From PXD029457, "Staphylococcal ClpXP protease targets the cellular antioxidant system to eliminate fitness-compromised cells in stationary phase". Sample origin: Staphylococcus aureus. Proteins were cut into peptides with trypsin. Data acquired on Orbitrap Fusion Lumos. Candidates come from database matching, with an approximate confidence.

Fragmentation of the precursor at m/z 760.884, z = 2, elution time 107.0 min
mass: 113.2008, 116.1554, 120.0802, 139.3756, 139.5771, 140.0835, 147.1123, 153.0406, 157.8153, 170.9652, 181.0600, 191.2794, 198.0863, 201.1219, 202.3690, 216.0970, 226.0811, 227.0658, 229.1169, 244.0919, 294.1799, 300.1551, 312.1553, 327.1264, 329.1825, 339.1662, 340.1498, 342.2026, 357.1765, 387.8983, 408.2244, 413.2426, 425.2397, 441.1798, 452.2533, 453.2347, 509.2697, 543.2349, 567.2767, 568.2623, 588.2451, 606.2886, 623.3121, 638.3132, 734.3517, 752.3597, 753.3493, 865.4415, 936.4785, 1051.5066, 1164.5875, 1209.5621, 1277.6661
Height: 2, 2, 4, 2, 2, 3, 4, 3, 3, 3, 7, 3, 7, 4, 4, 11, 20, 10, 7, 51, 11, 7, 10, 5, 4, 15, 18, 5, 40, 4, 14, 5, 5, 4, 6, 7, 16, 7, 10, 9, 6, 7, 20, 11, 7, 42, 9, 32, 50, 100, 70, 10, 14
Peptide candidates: {"QDILDAIENTNFK": 0.99}
Formula: C66H105N17O24
Calculated mass: 1519.7518 Da
Intensity explained: 86%
Backbone bonds with an ion: 11 of 12
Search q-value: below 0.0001
Observed mass: 1519.753 Da
Explained peaks:
ion	m/z
imm F	120.0802
y1	147.1123
internal DI-CO	201.1219
a2	216.0970
b2-H2O	226.0811
b2-NH3	227.0658
internal DI	229.1169
b2	244.0919
y2	294.1799
internal LDA	300.1551
a3	329.1825
b3-H2O	339.1662
b3-NH3	340.1498
internal DIL	342.2026
b3	357.1765
y3	408.2244
b4-H2O	452.2533
b4-NH3	453.2347
y4	509.2697
b5-H2O	567.2767
b5-NH3	568.2623
y5-NH3	606.2886
y5	623.3121
b6-H2O	638.3132
y6-H2O	734.3517
y6	752.3597
y7	865.4415
y8	936.4785
y9	1051.5066
y10	1164.5875
b11-H2O	1209.5621
y11	1277.6661